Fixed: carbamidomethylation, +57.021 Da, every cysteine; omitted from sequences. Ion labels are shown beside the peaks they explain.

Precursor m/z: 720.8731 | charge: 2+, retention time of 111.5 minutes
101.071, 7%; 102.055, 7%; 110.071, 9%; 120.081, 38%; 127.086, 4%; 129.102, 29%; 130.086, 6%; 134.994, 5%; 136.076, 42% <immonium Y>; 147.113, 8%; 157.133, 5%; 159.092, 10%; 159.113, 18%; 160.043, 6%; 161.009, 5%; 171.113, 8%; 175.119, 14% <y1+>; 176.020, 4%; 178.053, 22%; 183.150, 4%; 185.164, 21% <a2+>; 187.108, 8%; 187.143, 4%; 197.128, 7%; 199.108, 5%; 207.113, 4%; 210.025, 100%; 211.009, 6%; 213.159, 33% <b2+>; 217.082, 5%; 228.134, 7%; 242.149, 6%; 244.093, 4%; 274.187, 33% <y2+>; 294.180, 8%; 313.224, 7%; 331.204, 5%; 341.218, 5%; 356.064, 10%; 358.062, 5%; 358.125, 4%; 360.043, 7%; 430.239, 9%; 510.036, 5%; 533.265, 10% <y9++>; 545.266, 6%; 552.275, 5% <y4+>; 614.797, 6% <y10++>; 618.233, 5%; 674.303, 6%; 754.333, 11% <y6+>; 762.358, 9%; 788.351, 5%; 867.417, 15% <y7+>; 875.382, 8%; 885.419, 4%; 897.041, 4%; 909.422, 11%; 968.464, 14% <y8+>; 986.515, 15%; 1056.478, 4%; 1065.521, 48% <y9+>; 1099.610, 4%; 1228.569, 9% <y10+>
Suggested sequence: VLYPTLSDYDVR
Chance of being right: 99%
Modifications: none
Formula: C66H101N15O21
Calculated monoisotopic mass: 1439.7296 Da
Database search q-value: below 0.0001
Neutral mass: 1439.732 Da
Order not shown by the fragments: V1-L2, S7-D8, Y9-D10

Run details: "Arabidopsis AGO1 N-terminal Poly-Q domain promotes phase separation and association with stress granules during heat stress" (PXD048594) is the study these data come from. The sample was taken from Arabidopsis thaliana. Conditions of this sample: material: seedlings, GFP immunoprecipitate. Proteins were subjected to digestion with trypsin. Acquired on Q Exactive Plus.